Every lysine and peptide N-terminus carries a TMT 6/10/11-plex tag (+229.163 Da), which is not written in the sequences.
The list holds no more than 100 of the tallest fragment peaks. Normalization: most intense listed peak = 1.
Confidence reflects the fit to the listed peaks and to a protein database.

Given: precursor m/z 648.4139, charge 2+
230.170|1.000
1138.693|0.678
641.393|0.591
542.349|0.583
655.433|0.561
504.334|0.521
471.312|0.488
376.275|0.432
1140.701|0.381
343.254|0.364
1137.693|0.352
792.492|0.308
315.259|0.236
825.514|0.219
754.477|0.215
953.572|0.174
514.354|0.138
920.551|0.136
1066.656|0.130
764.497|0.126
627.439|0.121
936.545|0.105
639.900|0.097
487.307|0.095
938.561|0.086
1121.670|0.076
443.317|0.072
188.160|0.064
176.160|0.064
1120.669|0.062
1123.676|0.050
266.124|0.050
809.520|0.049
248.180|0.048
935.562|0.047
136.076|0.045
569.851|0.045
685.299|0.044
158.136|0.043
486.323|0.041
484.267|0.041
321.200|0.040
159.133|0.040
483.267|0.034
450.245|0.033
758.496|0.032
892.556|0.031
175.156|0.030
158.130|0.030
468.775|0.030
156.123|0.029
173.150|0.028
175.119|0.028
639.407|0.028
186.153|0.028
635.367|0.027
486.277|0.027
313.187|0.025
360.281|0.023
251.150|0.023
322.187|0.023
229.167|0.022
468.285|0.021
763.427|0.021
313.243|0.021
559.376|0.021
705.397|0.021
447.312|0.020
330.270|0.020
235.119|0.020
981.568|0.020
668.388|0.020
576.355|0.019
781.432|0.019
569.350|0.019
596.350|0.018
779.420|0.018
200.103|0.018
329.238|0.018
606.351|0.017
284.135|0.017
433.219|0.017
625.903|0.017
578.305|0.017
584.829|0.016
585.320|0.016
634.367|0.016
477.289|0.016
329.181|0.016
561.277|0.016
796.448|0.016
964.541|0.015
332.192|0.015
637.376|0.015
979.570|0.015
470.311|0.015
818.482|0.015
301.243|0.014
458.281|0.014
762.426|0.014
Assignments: 376.275 is y1, 504.334 is y2, 641.393 is y3, 754.477 is y4, 825.514 is y5, 953.572 is y6, 477.289 is y6++, 343.254 is b1, 471.312 is b2, 542.349 is b3, 655.433 is b4, 792.492 is b5, 920.551 is b6, 486.323 is y2-H2O, 487.307 is y2-NH3, 936.545 is y6-NH3, 468.775 is y6-NH3++, 315.259 is a1, 443.317 is a2, 514.354 is a3, 627.439 is a4, 764.497 is a5, 892.556 is a6, 639.407 is precursor-H2O++, 639.900 is precursor-NH3++, 200.103 is int(QA), 251.150 is int(LH), 266.124 is int(HQ), 313.187 is int(QAL), 322.187 is int(ALH), 450.245 is int(QALH), 230.170 is whole tag
Top hit: LQALHQK
Chance of being right: 0.98
Calculated mass: 1294.8127 Da
Precursor error: +0.4 ppm
Intensity explained: 67%
Backbone bonds with an ion: 6 of 6
Protein match: Hsc70Cb, isoform G (Hsp110, M9MSL3)
Organism: Drosophila melanogaster
Order taken from the database: none

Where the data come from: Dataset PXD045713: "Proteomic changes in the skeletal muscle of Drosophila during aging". The analysed material came from Drosophila melanogaster. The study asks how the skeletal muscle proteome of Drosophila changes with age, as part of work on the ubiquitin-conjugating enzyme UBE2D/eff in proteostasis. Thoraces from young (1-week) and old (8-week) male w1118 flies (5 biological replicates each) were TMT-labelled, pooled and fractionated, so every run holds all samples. Experimental condition: run type: fraction series; strain: w1118; material: thorax (skeletal muscle), male; mixed conditions: age 1 week and 8 weeks; fraction: 8. The sample was digested using trypsin. Instrument = Orbitrap Fusion; fragmentation = HCD.